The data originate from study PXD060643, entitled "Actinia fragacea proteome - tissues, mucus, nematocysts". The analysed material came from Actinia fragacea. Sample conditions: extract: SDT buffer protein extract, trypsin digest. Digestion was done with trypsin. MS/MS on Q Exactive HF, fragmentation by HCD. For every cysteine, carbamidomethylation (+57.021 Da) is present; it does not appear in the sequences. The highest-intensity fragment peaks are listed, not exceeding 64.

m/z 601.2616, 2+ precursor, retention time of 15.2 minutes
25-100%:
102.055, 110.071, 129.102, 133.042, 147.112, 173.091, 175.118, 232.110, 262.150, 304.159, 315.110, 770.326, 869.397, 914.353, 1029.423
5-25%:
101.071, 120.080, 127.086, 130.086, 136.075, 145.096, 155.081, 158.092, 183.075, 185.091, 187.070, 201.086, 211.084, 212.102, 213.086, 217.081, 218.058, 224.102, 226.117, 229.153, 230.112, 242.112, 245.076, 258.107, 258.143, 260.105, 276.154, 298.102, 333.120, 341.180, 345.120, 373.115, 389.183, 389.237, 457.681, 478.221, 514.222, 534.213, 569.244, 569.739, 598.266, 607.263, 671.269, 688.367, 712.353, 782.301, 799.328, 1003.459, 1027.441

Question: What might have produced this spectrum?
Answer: ATCVYETDSR
Confidence: 99%

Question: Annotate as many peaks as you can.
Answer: {"imm E": 102.06, "imm C(cam)": 133.04, "imm Y": 136.08, "a2": 145.10, "b2-18": 155.08, "y1-17": 158.09, "b2": 173.09, "y1": 175.12, "y2": 262.15, "b3-18": 315.11, "b3": 333.12, "y4": 478.22, "y5": 607.26, "y6": 770.33, "y7": 869.40, "y8": 1029.42}